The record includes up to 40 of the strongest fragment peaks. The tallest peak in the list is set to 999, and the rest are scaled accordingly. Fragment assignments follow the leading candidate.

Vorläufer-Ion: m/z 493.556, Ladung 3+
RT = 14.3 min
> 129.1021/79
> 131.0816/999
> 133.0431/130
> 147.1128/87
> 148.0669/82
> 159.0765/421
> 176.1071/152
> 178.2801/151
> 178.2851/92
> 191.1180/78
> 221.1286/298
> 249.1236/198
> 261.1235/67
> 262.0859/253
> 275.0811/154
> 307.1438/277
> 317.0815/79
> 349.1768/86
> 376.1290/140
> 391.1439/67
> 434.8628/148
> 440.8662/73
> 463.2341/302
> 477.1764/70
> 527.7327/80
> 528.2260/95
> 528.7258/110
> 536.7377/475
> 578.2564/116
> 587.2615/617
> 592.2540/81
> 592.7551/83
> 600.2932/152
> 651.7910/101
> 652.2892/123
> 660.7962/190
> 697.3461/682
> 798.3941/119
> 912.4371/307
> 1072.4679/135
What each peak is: [(147.1128, "y(1)"), (307.1438, "y(2)"), (463.2341, "y(4)"), (600.2932, "y(5)"), (697.3461, "y(6)"), (349.1768, "y(6)^2"), (798.3941, "y(7)"), (912.4371, "y(8)"), (1072.4679, "y(9)"), (536.7377, "y(9)^2"), (587.2615, "y(10)^2"), (660.7962, "y(11)^2"), (440.8662, "y(11)^3"), (159.0765, "b(2)"), (129.1021, "y(1)-18"), (527.7327, "y(9)-18^2"), (651.7910, "y(11)-18^2"), (652.2892, "y(11)-17^2"), (528.2260, "b(10)-18^2"), (131.0816, "a(2)"), (221.1286, "internal FT-28"), (249.1236, "internal FT"), (262.0859, "internal TC(+57.02)"), (275.0811, "internal C(+57.02)N"), (376.1290, "internal TC(+57.02)N"), (477.1764, "internal TC(+57.02)NT"), (133.0431, "immonium C(cam)"), (528.7258, "b(10)-18^2+i")]
Peptide: SAFTC(+57.02)NTPHGVC(+57.02)K (prob. 99%)
Modifications: carbamidomethylation on C5 and carbamidomethylation on C12 | Matched intensity: 85% | Bonds covered: 10 of 12 | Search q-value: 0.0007 | Precursor neutral mass: 1477.646 Da | Stretches of unproven order: S1-A2, G10-V11

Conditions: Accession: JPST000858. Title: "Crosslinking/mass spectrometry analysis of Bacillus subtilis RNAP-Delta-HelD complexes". Crosslinking mass spectrometry was used to probe how binding of the delta subunit and HelD reshapes Bacillus subtilis RNA polymerase. RNAP purified from a helD/rpoE deletion strain was assembled alone, with delta, with HelD, or with both. Each complex was crosslinked with sulfo-SDA and analysed unfractionated and as size-exclusion fractions enriched for crosslinked peptides. The sample: organism: Bacillus subtilis; material: purified RNA polymerase complex; genotype: RNAP from helD and rpoE (delta) deletion strain; treatment: HelD added; extract: SEC-enriched crosslinked peptides; fraction: SEC fraction 6. Digestion enzyme: trypsin. Data acquired on Orbitrap Fusion Lumos.